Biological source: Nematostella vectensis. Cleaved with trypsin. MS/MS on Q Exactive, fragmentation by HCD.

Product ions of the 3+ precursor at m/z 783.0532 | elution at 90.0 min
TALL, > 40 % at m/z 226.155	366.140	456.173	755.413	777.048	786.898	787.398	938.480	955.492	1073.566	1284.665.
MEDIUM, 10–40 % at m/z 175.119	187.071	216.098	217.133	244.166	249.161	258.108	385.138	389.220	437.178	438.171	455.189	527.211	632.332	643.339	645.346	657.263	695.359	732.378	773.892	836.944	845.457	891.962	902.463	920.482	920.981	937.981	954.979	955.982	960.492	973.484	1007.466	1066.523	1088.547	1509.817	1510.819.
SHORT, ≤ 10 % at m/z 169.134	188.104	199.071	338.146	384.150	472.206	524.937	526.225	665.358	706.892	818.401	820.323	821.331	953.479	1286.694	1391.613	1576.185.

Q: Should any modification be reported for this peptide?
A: The answer is no.

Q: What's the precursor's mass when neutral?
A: 2346.138 Da; that is (m/z − 1.00728) times 3.

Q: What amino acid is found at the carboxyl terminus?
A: R = arginine.

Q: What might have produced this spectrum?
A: QSGEAAMYPKPVQDLSGWQVR
Reliability: secure
Other candidates: n/a

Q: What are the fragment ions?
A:
mz,ion
1284.665,y11
226.155,int(PK)
755.413,y13^2
938.480,y16^2 iso1
777.048,p-18^3
456.173,b5-17
527.211,b6-17
187.071,int(GE)
836.944,y14^2
937.981,y16^2
1088.547,y9
732.378,y6
960.492,y8
845.457,y7
1510.819,y13 iso1
258.108,int(GEA)
645.346,y5
1509.817,y13
175.119,y1
657.263,b7-18
385.138,b4-17
1066.523,y19^2
389.220,int(YPK)
455.189,b5-18
216.098,b2
902.463,y15^2
665.358,int(PKPVQD)
199.071,b2-17
706.892,y12^2
821.331,b8-18 iso1
820.323,b8-18
188.104,a2
526.225,b6-18
384.150,b4-18